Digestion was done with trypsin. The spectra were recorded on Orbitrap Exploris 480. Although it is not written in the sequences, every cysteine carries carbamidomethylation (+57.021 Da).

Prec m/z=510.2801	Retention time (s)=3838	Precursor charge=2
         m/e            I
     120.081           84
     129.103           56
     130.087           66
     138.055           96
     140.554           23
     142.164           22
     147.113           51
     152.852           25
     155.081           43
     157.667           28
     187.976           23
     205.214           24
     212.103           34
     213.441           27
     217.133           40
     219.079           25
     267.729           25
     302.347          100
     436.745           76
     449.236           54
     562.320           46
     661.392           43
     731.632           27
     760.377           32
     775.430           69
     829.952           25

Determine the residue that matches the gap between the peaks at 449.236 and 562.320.
The step is 113.084; leucine or isoleucine (L/I) has residue mass 113.084 and matches it.

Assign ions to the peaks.
147.113 (y1 +K), 449.236 (y4 +TNS), 562.320 (y5 +L), 661.392 (y6 +V), 775.430 (y7 +N), 436.745 (y8^2 +P), 129.103 (y1-H2O), 130.087 (y1-NH3), 217.133 (a2), 212.103 (internal PN), 120.081 (F immonium)

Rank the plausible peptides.
FPNVLTNSK, 99%

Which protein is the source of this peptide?
Glutamyl-tRNA(Gln) amidotransferase subunit A, mitochondrial (HER2, Q03557), residues 371 to 379.

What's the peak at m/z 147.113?
Assignment for m/z 147.113: y1, i.e. the last residue (K), charge 1+.